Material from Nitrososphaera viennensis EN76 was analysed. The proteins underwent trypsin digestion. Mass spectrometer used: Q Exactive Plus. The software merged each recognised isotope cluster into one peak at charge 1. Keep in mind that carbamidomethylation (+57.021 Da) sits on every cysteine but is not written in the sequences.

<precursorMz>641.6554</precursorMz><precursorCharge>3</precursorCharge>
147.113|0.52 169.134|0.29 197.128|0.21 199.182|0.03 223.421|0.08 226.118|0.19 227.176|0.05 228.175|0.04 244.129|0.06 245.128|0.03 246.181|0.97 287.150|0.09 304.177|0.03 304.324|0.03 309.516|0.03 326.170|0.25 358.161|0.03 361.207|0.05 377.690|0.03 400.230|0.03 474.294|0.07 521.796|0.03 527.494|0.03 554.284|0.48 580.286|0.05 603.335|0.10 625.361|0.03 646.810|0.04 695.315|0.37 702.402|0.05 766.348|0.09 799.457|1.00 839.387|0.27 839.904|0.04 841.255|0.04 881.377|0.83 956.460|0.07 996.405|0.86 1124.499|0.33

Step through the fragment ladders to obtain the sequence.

Precursor: m/z 641.6554; charge: 3+; neutral mass: 1921.944 Da.

For the y series, read from the C-terminus and start from water plus a proton (19.018):
y1 147.113: +128.095 = K
y2 246.181: +99.068 = V
y3 361.207: +115.026 = D
y4 474.294: +113.087 = L/I
y5 603.335: +129.041 = E
y6 702.402: +99.067 = V
y7 799.457: +97.055 = P
Subtract the last y ion from the whole peptide (MH+): 1123.49 = residues left unassigned

Starting from a proton (1.007), the b series reads from the N-terminus:
b2 304.177: +303.170 = a gap that may be F + R (this step gives no order)
b4 580.286: +276.109 = a gap that may be E + F (this step gives no order)
b5 695.315: +115.029 = D
b6 766.348: +71.033 = A
b7 881.377: +115.029 = D
b8 996.405: +115.028 = D
b9 1124.499: +128.094 = K

Putting the steps together: [303.170][276.109]DADDKPVELDVK. This is not a full sequence. L = Leu or Ile.

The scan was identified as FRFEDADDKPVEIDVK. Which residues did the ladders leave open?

The gap of 303.170 is FR, calculated 303.170.
The gap of 276.109 is FE, calculated 276.111.
Calculated mass 1921.942 Da; observed 1921.944 Da.

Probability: 99%
Labelled peaks: 147.113 is y1, 169.134 is internal PV-CO, 197.128 is internal PV, 244.129 is internal DK, 246.181 is y2, 287.150 is b2-NH3, 304.177 is b2, 326.170 is internal PVE, 358.161 is internal EID, 361.207 is y3, 400.230 is y7++, 474.294 is y4, 521.796 is y9++, 554.284 is internal PVEID, 580.286 is b4, 603.335 is y5, 695.315 is b5, 702.402 is y6, 766.348 is b6, 799.457 is y7, 839.387 is b14++, 881.377 is b7, 996.405 is b8, 1124.499 is b9